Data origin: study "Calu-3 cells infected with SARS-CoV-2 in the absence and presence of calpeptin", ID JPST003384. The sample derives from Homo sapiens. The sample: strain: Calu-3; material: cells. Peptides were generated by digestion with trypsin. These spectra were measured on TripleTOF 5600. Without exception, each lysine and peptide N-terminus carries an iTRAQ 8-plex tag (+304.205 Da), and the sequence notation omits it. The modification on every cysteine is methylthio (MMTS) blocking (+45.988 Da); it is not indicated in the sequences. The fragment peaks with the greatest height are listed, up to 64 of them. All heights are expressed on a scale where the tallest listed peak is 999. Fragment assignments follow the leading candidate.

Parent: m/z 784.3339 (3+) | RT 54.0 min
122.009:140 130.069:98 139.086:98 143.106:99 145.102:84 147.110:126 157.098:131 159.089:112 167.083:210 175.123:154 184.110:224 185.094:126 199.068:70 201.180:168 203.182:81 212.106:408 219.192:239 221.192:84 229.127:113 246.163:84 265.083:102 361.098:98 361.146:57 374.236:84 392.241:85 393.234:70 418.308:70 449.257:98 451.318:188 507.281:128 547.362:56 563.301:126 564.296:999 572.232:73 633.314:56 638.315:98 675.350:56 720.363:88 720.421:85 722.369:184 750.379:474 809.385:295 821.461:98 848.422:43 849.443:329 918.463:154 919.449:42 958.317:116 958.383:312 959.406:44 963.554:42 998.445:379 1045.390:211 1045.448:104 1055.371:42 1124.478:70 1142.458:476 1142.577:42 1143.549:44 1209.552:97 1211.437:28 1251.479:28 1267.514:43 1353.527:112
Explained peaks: 175.123 is y1+ +R; 393.234 is y3+ +FA; 638.315 is y5+ +MN; 809.385 is y7+ +GN; 958.383 is y8+ +C; 1045.390 is y9+ +S; 1142.458 is y10+ +P; 1353.527 is y12+ +PN; 392.241 is b1+ +S; 564.296 is b3+ +GD; 750.379 is b4+ +W; 849.443 is b5+ +V; 998.445 is b6+ +C; 1209.552 is b8+ +PN; 229.127 is y2-NH3+; 157.098 is int(PS-CO); 167.083 is int(PS-H2O); 184.110 is int(PN-CO); 185.094 is int(PS); 212.106 is int(PN); 159.089 is imm(W)
Shortlist:
- SGDWVCPNPSCGNMNFAR - almost certain, 99%
Molecular formula: C90[13C]7H147N28[15N]O29S5; Intensity explained: 58%; Protein: TATA-binding protein-associated factor 2N (TAF15, Q92804); Observed mass: 2349.980 Da; Order not shown by the fragments: G2-D3, P7-N8, G12-N13, M14-N15, F16-A17